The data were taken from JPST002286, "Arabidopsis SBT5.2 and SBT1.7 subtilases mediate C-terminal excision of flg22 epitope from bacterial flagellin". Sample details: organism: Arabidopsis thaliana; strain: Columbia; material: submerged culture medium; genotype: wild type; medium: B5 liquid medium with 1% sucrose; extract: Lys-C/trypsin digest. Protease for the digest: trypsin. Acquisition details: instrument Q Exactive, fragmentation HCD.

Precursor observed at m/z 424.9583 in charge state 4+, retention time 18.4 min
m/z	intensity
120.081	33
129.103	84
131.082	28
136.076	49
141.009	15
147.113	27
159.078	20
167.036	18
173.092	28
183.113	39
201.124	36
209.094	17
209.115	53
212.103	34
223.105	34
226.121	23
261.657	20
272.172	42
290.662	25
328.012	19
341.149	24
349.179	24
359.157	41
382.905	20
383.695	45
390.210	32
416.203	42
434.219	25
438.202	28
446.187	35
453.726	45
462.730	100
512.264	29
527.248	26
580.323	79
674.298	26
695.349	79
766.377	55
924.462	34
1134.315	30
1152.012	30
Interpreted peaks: 147.11 (y1 +K), 580.32 (y4 +YNR), 290.66 (y4(2+)), 695.35 (y5 +D), 766.38 (y6 +A), 383.70 (y6(2+)), 434.22 (y7(2+) +T), 924.46 (y8 +G), 462.73 (y8(2+)), 512.26 (y9(2+) +V), 359.16 (b3 +DKD), 446.19 (b4 +S), 674.30 (b6 +VE), 129.10 (y1-H2O), 453.73 (y8-H2O(2+)), 226.12 (b2-H2O), 341.15 (b3-H2O), 527.25 (b5-H2O), 131.08 (GT-CO internal), 159.08 (GT internal), 173.09 (TA internal), 136.08 (immonium Y)
Proposed peptide: DKDSVEVGTADYNRK [99%]
Chemical formula: C70H113N21O28 | Intensity explained: 62% | Bonds covered: 9 of 14 | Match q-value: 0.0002 | Order taken from the database: D1-D3, V5-E6, Y12-R14